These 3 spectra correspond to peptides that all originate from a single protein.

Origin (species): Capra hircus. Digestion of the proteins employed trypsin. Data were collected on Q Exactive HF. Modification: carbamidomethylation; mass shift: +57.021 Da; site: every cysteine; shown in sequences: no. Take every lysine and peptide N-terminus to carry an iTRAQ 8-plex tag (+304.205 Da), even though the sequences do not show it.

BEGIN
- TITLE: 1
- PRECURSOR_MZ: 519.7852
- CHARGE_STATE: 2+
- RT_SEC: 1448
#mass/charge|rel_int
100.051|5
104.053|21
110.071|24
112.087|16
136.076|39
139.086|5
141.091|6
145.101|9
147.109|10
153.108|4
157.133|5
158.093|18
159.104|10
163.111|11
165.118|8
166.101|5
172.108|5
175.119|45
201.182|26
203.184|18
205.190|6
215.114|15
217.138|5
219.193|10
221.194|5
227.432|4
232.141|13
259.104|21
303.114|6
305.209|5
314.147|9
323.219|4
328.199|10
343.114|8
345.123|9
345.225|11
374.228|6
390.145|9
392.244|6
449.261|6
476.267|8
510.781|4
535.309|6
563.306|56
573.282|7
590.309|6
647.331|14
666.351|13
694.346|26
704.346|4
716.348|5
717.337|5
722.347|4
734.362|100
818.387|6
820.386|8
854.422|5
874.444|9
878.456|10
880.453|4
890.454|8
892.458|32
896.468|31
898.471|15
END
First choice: SGNMLGR - confident, 99%
Matched peaks: 104.053: imm M | 112.087: imm R-17 | 158.093: y1-17 | 175.119: y1 | 215.114: y2-17 | 232.141: y2 | 303.114: GNM internal | 328.199: y3-17 | 345.225: y3 | 392.244: b1 | 449.261: b2 | 476.267: y4 | 510.781: precursor-18(2+) | 535.309: a3 | 563.306: b3 | 573.282: y5-17 | 590.309: y5 | 647.331: y6 | 666.351: a4 | 694.346: b4

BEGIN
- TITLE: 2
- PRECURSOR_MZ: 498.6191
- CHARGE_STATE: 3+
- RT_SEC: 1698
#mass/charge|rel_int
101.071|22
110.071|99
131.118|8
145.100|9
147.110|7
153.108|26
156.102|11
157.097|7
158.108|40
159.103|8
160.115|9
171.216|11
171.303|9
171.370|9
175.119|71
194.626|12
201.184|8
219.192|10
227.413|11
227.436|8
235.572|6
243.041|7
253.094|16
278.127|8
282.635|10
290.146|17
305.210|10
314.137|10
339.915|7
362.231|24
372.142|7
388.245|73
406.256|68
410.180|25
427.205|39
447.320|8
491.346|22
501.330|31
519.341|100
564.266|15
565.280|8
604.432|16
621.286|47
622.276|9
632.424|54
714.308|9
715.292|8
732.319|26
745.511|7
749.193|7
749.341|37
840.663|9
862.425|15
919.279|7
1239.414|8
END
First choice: TLLLQGHHDR - confident, 99%
Matched peaks: 101.071: imm Q | 110.071: imm H | 175.119: y1 | 253.094: HD internal | 282.635: y4(2+) | 290.146: y2 | 305.210: whole tag | 406.256: b1 | 410.180: y3-17 | 427.205: y3 | 491.346: a2 | 501.330: b2-18 | 519.341: b2 | 564.266: y4 | 604.432: a3 | 621.286: y5 | 632.424: b3 | 732.319: y6-17 | 745.511: b4 | 749.341: y6 | 862.425: y7

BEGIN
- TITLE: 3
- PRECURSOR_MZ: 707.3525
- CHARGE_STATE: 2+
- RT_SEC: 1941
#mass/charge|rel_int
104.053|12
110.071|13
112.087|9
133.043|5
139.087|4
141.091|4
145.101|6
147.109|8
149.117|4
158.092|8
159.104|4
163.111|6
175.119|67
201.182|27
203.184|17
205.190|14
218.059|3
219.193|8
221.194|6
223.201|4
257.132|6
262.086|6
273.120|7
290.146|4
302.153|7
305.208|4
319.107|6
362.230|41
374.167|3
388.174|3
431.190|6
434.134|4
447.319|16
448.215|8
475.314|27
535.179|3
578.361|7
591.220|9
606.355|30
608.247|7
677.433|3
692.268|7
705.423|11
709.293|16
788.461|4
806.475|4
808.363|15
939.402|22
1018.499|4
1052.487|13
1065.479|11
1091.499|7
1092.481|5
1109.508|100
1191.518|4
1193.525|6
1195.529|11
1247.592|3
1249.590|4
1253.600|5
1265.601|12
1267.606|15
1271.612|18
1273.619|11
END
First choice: GLMVTCGTDR - fairly confident, 90%
Matched peaks: 104.053: imm M | 112.087: imm R-17 | 133.043: imm C(cam) | 158.092: y1-17 | 175.119: y1 | 218.059: CG internal | 262.086: TC internal | 273.120: y2-17 | 290.146: y2 | 319.107: TCG internal | 362.230: b1 | 374.167: y3-17 | 431.190: y4-17 | 434.134: CGTD internal | 447.319: a2 | 448.215: y4 | 475.314: b2 | 578.361: a3 | 591.220: y5-17 | 606.355: b3 | 608.247: y5 | 677.433: a4 | 692.268: y6-17 | 705.423: b4 | 709.293: y6 | 788.461: b5-18 | 806.475: b5 | 808.363: y7 | 939.402: y8 | 1052.487: y9

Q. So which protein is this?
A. WD repeat and FYVE domain containing 1 (WDFY1, A0A8C2NLH2).

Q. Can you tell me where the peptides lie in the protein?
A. SGNMLGR (173-179), TLLLQGHHDR (263-272), GLMVTCGTDR (407-416).

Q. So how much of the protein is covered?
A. 6%, that is 27 of 438 residues.